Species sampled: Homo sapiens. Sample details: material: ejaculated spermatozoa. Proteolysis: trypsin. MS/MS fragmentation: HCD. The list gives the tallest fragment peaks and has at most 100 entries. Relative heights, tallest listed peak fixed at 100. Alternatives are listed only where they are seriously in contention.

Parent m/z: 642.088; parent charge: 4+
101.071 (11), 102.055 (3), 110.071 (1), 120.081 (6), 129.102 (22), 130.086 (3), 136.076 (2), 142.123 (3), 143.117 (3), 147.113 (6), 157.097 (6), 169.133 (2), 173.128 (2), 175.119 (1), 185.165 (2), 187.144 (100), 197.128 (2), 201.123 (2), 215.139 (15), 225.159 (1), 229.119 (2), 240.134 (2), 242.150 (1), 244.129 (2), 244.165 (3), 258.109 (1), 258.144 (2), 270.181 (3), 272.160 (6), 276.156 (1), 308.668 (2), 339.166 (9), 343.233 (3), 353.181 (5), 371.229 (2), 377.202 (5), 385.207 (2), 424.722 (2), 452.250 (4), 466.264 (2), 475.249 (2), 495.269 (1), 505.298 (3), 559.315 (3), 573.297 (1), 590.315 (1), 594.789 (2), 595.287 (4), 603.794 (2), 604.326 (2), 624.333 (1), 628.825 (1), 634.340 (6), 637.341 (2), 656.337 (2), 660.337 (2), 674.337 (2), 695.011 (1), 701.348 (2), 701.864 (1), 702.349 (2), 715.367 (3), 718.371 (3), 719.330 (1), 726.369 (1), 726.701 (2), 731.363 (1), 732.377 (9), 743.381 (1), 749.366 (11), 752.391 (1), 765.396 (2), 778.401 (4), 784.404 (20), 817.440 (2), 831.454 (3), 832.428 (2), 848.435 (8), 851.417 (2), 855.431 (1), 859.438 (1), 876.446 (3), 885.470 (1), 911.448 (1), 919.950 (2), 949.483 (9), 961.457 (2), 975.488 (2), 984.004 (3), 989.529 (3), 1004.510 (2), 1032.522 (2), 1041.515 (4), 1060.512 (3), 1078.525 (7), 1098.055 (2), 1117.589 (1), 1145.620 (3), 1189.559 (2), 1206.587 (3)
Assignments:
147.113 → y1 +K
276.156 → y2 +E
377.202 → y3 +T
505.298 → y4 +K
634.340 → y5 +E
749.366 → y6 +D
848.435 → y7 +V
424.722 → y7^2+
949.483 → y8 +T
475.249 → y8^2+
1078.525 → y9 +E
1206.587 → y10 +Q
603.794 → y10^2+
660.337 → y11^2+ +L
855.431 → y14^2+ +KDF
919.950 → y15^2+ +E
984.004 → y16^2+ +K
656.337 → y16^3+
1041.515 → y17^2+ +D
1098.055 → y18^2+ +I
732.377 → y18^3+
765.396 → y19^3+ +V
784.404 → y20^3+ +G
215.139 → b2 +TI
272.160 → b3 +G
371.229 → b4 +V
129.102 → y1-H2O
130.086 → y1-NH3
258.144 → y2-H2O
308.668 → y5-H2O^2+
731.363 → y6-H2O
1060.512 → y9-H2O
1189.559 → y10-NH3
594.789 → y10-H2O^2+
595.287 → y10-NH3^2+
911.448 → y15-NH3^2+
975.488 → y16-NH3^2+
197.128 → b2-H2O
187.144 → a2
244.165 → a3
343.233 → a4
157.097 → int GV
173.128 → int TV-CO
201.123 → int TV
229.119 → int ID
242.150 → int LQ
244.129 → int DK
258.109 → int QE
270.181 → int IGV
385.207 → int GVID
101.071 → immonium Q
102.055 → immonium E
120.081 → immonium F
First choice: TIGVIDKEKDFLQETVDEKTEK (confident)
Mods: none; Monoisotopic mass: 2564.3221 Da; Backbone bonds with an ion: 18 of 21; Neutral mass: 2564.323 Da